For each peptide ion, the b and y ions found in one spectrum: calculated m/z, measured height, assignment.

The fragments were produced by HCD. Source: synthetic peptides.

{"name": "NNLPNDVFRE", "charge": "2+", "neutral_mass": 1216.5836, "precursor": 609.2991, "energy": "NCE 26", "mz_values": [229.09, 304.16, 342.18, 438.71, 451.23, 495.26, 550.30, 665.33, 779.37, 876.42, 989.51], "intensity_values": [0.46, 0.02, 0.25, 0.09, 0.04, 0.07, 0.03, 0.02, 0.05, 1.00, 0.10], "annotation": ["b2", "y2", "b3", "y7^2", "y3", "y8^2", "y4", "y5", "y6", "y7", "y8"]}

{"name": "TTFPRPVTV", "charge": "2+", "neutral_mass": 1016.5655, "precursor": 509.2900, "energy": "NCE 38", "mz_values": [118.09, 203.10, 219.13, 334.71, 415.26, 571.36, 603.32, 668.41, 799.45, 815.48, 900.49, 916.53], "intensity_values": [0.10, 0.19, 0.13, 0.02, 0.08, 0.06, 0.03, 1.00, 0.04, 0.44, 0.01, 0.04], "annotation": ["y1", "b2", "y2", "y6^2", "y4", "y5", "b5", "y6", "b7", "y7", "b8", "y8"]}

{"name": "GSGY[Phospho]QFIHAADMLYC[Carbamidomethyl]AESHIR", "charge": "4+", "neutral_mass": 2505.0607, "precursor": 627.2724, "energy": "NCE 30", "mz_values": [145.06, 175.12, 256.65, 288.20, 321.17, 356.69, 425.26, 427.20, 436.71, 445.11, 512.29, 518.24, 558.59, 574.78, 596.28, 614.25, 640.30, 641.34, 645.31, 679.77, 687.99, 697.81, 712.37, 733.33, 736.31, 768.85, 769.00, 788.01, 837.38, 872.40, 893.92, 967.46, 1035.47, 1148.55, 1227.48, 1358.52, 1471.61], "intensity_values": [0.31, 0.21, 0.13, 0.13, 0.07, 0.10, 0.17, 0.14, 0.38, 0.05, 0.51, 0.34, 0.18, 0.13, 0.08, 0.55, 0.12, 0.68, 0.11, 0.09, 0.05, 0.11, 0.98, 0.19, 0.08, 0.19, 0.15, 0.60, 0.23, 1.00, 0.08, 0.06, 0.54, 0.07, 0.10, 0.05, 0.04], "annotation": ["b2", "y1", "y4^2", "y2", "y5^2", "y6^2", "y3", "y10^3", "y7^2", "b4", "y4", "y8^2", "y14^3", "y9^2", "y15^3", "b11^2", "y10^2", "y5", "y16^3", "b12^2", "y17^3", "y11^2", "y6", "y12^2", "b13^2", "y13^2", "y18^3", "y19^3", "y14^2", "y7", "y15^2", "y16^2", "y8", "y9", "b11", "b12", "b13"]}

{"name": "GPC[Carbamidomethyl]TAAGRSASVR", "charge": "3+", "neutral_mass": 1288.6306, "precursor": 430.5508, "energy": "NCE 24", "mz_values": [155.08, 175.12, 315.11, 366.71, 402.23, 416.16, 437.75, 488.27, 519.29, 568.29], "intensity_values": [0.11, 0.02, 0.10, 0.04, 0.12, 0.01, 0.27, 0.71, 0.01, 1.00], "annotation": ["b2", "y1", "b3", "y7^2", "y8^2", "b4", "y9^2", "y10^2", "y5", "y11^2"]}

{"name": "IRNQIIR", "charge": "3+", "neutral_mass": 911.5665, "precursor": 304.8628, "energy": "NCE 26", "mz_values": [175.12, 270.19, 288.20, 384.24, 400.25, 401.29, 512.29], "intensity_values": [0.35, 0.09, 1.00, 0.13, 0.45, 0.17, 0.34], "annotation": ["y1", "b2", "y2", "b3", "y6^2", "y3", "b4"]}